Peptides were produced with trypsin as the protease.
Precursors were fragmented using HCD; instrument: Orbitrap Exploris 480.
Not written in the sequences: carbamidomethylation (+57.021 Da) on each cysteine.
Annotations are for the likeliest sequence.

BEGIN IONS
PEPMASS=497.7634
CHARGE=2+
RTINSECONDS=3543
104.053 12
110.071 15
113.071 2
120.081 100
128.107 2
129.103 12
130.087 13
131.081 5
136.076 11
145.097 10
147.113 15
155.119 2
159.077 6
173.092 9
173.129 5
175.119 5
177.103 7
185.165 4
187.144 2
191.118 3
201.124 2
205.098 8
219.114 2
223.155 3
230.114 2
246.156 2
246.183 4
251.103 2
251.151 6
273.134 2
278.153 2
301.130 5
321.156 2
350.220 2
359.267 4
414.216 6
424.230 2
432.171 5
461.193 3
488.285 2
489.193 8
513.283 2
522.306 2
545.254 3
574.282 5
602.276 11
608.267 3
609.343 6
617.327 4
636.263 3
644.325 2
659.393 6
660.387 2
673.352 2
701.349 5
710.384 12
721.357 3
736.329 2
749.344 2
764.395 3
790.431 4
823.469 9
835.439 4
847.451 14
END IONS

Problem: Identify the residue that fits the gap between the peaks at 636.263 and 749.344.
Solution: It works out to 113.081, which fits leucine or isoleucine (L/I) (residue mass 113.084).

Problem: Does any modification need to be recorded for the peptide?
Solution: Negative.

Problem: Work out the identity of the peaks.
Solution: immonium M (104.053); immonium H (110.071); immonium F (120.081); y1-H2O (129.103); y1-NH3 (130.087); immonium Y (136.076); y1 (147.113); a2 (177.103); b2 (205.098); HL-CO internal (223.155); y2 (246.183); HL internal (251.151); YH-CO internal (273.134); YH internal (301.130); HLV internal (350.220); y3 (359.267); YHL internal (414.216); y7^2 (424.230); MYH internal (432.171); GMYH internal (489.193); YHLV internal (513.283); MYHL internal (545.254); a5 (608.267); b5 (636.263); y5 (659.393); a6 (721.357); b6 (749.344); y6 (790.431); y7 (847.451)

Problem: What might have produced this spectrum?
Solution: FGMYHLVK 98%

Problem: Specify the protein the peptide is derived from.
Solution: 30K protein 14 (119628327, H9B447), residues 42 to 49 (not unique: other genes encoding it, 4).

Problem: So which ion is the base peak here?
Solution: You are looking at immonium F at m/z 120.081, which corresponds to the immonium ion of phenylalanine.